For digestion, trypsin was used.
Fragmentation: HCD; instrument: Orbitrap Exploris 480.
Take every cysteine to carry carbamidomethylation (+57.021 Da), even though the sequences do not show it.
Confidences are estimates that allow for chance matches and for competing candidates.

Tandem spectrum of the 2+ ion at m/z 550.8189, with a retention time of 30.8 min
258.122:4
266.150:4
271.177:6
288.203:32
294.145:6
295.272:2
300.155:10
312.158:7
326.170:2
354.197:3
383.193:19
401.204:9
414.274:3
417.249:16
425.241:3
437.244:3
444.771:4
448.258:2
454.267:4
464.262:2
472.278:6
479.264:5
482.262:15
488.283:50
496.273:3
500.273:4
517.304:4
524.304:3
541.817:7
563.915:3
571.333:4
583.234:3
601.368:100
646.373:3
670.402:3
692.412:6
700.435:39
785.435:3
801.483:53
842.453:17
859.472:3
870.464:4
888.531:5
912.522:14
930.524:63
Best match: GIETVLAEIR
Est. probability: 99%
Modifications: none
Chemical formula: C48H85N13O16
Cleavages seen: 7 of 9
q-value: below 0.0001
Neutral mass: 1099.623 Da
Stretches of unproven order: G1-I2, I9-R10
Peak identities:
258.122:4 (unassigned)
266.150:4 (unassigned)
271.177:6 (y(2)-NH3)
288.203:32 (y(2))
294.145:6 (unassigned)
295.272:2 (unassigned)
300.155:10 (b(3))
312.158:7 (unassigned)
326.170:2 (unassigned)
354.197:3 (unassigned)
383.193:19 (b(4)-H2O)
401.204:9 (b(4))
414.274:3 (unassigned)
417.249:16 (y(3))
425.241:3 (unassigned)
437.244:3 (unassigned)
444.771:4 (unassigned)
448.258:2 (unassigned)
454.267:4 (unassigned)
464.262:2 (unassigned)
472.278:6 (a(5))
479.264:5 (unassigned)
482.262:15 (b(5)-H2O)
488.283:50 (y(4))
496.273:3 (unassigned)
500.273:4 (b(5))
517.304:4 (unassigned)
524.304:3 (unassigned)
541.817:7 (precursor-H2O(2+))
563.915:3 (unassigned)
571.333:4 (unassigned)
583.234:3 (unassigned)
601.368:100 (y(5))
646.373:3 (unassigned)
670.402:3 (unassigned)
692.412:6 (unassigned)
700.435:39 (y(6))
785.435:3 (unassigned)
801.483:53 (y(7))
842.453:17 (unassigned)
859.472:3 (unassigned)
870.464:4 (unassigned)
888.531:5 (unassigned)
912.522:14 (y(8)-H2O)
930.524:63 (y(8))